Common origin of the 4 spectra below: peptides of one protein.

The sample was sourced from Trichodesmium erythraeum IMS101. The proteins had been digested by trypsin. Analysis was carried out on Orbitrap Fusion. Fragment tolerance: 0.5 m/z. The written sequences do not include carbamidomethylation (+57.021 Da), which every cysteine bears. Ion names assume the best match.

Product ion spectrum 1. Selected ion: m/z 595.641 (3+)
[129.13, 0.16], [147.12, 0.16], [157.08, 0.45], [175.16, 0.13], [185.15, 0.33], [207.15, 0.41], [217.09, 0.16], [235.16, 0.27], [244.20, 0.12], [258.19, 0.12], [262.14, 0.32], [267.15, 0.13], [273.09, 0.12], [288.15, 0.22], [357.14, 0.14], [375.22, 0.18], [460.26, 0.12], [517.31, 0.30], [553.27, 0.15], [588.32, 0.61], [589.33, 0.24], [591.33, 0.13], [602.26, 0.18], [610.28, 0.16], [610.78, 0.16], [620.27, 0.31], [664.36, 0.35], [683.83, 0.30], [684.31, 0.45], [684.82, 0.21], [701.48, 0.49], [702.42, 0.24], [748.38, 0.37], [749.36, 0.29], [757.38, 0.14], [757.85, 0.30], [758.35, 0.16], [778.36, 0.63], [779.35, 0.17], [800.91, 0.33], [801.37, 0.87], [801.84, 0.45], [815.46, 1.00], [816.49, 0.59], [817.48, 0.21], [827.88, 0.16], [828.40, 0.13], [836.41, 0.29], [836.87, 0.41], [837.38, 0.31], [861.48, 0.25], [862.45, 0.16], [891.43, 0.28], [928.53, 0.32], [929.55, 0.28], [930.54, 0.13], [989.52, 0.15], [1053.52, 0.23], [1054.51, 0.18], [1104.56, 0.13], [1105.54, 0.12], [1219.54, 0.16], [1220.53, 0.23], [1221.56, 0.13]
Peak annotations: y1-18 129.13, y1 147.12, a2 157.08, b2 185.15, a3 244.20, y2-18 258.19, y7^3 288.15, y9^2 553.27, y5-18 602.26, y10^2 610.78, y5 620.27, y11^2 684.31, y6 748.38, y12^2 757.85, y13^2 801.37, y14^2 836.87, y7 861.48, y7 iso1 862.45, y8 989.52, y9 1104.56, y10 1219.54
First choice: IASFFDDKIKENTEK - confident

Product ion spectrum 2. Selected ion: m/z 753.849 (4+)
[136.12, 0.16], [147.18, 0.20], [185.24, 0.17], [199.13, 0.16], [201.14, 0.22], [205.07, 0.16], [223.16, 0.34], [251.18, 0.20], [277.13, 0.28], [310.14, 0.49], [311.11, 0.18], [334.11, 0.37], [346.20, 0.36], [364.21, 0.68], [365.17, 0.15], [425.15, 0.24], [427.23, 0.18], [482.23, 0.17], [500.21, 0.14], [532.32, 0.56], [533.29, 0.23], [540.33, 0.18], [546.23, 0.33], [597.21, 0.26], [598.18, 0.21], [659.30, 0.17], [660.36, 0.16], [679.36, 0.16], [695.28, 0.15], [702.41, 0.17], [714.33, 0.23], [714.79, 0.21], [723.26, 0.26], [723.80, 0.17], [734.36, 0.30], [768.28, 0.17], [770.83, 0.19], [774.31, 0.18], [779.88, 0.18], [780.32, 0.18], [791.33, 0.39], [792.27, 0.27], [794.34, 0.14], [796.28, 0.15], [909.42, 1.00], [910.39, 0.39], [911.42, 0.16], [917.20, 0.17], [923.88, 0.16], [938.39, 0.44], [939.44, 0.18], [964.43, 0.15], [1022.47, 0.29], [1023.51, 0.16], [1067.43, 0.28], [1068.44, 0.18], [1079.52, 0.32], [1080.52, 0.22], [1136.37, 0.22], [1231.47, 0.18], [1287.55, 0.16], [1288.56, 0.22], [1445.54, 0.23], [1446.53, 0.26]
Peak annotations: Y immonium 136.12, y1 147.18, a2 223.16, b2 251.18, y2 310.14, b3-18 346.20, b3 364.21, b3 iso1 365.17, y3 425.15, b5 532.32, b5 iso1 533.29, b10^2 or y4 540.33, y5 597.21, b6 679.36, y13-18^2 714.33, y13^2 723.26, y6 734.36, y14-18^2 770.83, y7-17 774.31, y14^2 779.88, y7 791.33, b7 794.34, b8 909.42, b8 iso1 910.39, y8 938.39, y8 iso1 939.44, b18-18^2 964.43, b9 1022.47, b9 iso1 1023.51, y9 1067.43, y9 iso1 1068.44, b10 1079.52, b10 iso1 1080.52, y11 1287.55, y13 1445.54
First choice: HIIPAFDDLGM(+15.99)EVIGTGYEFGHGDDYK - confident

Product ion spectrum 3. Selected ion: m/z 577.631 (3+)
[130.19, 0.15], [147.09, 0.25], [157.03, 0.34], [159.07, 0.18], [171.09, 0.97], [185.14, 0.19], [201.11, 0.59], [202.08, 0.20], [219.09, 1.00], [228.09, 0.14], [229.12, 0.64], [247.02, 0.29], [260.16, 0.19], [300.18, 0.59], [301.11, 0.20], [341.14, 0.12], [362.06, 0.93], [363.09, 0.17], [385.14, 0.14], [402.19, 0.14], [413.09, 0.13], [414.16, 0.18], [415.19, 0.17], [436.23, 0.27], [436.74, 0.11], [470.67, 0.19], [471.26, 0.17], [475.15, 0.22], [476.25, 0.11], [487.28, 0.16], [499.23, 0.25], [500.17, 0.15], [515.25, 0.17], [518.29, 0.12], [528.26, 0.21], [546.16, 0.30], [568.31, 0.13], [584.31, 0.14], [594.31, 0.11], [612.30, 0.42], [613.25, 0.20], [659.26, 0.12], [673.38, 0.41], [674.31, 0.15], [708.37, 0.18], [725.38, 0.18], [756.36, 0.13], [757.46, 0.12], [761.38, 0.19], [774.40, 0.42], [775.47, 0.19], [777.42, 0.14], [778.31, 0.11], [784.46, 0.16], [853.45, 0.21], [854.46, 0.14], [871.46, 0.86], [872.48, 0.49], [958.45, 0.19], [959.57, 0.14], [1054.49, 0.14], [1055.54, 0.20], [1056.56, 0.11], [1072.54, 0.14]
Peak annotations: y1 147.09, W immonium 159.07, a2 219.09, b2 247.02, y2 260.16, b3 362.06, b3 iso1 363.09, y7^2 436.23, b4 475.15, y4 487.28, b5 546.16, b6 659.26, y5 673.38, y5 iso1 674.31, y6-18 756.36, y6 774.40, y6 iso1 775.47, y7 871.46, y7 iso1 872.48, y8 958.45, y8 iso1 959.57, y9-17 1055.54, y9-17 iso1 1056.56, y9 1072.54
First choice: DMDLALNSPTWNLIK - confident

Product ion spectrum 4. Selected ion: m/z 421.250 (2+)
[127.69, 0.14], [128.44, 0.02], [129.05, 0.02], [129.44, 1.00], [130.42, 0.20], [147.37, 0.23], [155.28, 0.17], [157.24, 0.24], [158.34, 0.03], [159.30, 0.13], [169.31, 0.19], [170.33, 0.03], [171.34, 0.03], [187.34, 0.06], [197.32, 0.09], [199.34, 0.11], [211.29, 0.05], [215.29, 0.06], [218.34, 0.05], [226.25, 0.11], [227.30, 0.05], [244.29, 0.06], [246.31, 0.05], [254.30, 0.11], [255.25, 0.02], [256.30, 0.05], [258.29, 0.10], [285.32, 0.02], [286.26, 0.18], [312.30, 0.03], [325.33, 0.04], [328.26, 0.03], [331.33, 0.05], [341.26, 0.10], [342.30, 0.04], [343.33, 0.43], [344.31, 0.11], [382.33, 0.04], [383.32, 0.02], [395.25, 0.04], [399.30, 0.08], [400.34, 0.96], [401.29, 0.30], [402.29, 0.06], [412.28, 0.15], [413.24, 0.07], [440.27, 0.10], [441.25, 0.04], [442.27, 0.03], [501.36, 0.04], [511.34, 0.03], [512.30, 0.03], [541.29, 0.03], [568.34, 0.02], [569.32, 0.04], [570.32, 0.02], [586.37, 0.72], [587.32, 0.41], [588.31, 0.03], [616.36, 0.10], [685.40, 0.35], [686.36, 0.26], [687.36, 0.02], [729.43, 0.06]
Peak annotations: y1 147.37, b2 157.24, W immonium 159.30, y2 246.31, b3 256.30, y3-18 325.33, y3 343.33, y4 400.34, y4 iso1 401.29, prec-18^2 412.28, y5 586.37, y6 685.40
First choice: GVVWGPVK - confident

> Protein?
Nitrogenase protein alpha chain (nifD, O84929).

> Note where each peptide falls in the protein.
GVVWGPVK (67-74), IASFFDDKIKENTEK (314-328), HIIPAFDDLGMEVIGTGYEFGHGDDYK (364-390), DMDLALNSPTWNLIK (464-478).

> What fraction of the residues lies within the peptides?
13% coverage, from 65 of 485 residues.